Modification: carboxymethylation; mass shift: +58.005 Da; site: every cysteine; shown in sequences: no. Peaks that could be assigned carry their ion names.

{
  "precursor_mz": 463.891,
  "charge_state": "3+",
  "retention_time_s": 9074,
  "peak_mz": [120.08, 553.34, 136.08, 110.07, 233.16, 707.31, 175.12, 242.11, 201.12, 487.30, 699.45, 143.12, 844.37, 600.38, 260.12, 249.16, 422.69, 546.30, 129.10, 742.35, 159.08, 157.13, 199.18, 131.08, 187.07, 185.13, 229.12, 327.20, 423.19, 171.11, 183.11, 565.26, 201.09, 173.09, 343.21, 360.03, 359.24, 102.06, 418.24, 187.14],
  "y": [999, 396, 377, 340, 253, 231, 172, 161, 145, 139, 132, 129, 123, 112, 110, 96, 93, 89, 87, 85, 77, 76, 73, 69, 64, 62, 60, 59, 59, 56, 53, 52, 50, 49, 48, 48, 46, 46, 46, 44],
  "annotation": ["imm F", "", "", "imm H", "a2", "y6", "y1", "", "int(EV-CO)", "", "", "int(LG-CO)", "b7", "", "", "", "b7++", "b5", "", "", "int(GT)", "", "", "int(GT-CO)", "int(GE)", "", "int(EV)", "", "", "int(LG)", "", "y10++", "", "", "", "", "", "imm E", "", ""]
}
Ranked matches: {"FLGEVHCGTNVR": "high"}
Chemical formula: C59H92N18O19S
Monoisotopic mass: 1388.6507 Da
Share of listed intensity explained: 55%
Bond coverage: 5 of 11
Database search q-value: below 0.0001
Observed mass: 1388.651 Da

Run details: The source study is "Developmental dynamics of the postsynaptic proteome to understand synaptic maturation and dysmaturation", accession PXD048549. Species in the dataset: Callithrix jacchus and Mus musculus. The sample: health: normal; time: adult; extract: postsynaptic density fraction. Proteins were cut into peptides with trypsin. The instrument in this experiment was Q Exactive HF-X; ions were fragmented by HCD.